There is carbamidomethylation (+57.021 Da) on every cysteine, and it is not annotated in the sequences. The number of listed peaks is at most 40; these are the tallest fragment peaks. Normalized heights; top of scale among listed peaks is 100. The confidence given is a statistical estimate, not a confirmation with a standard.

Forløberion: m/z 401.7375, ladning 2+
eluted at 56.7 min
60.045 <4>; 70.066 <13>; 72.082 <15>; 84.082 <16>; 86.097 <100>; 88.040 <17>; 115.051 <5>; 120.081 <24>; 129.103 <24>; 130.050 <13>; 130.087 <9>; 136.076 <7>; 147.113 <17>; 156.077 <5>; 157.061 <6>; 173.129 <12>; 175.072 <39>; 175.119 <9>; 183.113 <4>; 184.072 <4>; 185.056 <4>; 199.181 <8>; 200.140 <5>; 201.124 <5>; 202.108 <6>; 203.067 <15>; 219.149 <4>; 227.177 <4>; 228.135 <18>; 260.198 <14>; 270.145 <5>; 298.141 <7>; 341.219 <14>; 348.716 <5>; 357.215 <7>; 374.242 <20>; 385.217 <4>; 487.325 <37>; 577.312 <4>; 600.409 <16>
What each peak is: 147.11 (y1), 260.20 (y2), 374.24 (y3), 487.33 (y4), 600.41 (y5), 203.07 (b2), 129.10 (y1-18), 130.09 (y1-17), 357.22 (y3-17), 185.06 (b2-18), 298.14 (b3-18), 88.04 (a1), 175.07 (a2), 173.13 (internal SL-28), 183.11 (internal SL-18), 199.18 (internal LI-28), 200.14 (internal IN-28), 201.12 (internal SL), 227.18 (internal LI), 228.14 (internal IN), 341.22 (internal LIN), 60.05 (immonium S), 84.08 (immonium K-17), 86.10 (immonium L/I)
Matches:
#1 DSLINLK (confidence 99%)
Mods: none; Formula: C35H63N9O12; Error: +1.0 ppm; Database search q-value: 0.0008; Protein match: CDGSH iron-sulfur domain-containing protein 2 (CISD2, Q8N5K1); Organism: Homo sapiens; Measured neutral mass: 801.460 Da

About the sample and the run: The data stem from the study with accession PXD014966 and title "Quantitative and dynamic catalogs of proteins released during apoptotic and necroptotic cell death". Organism: Homo sapiens. Recorded for this sample: time: 7 h; method: label-free. The digest was prepared with trypsin. Spectra were acquired by HCD fragmentation.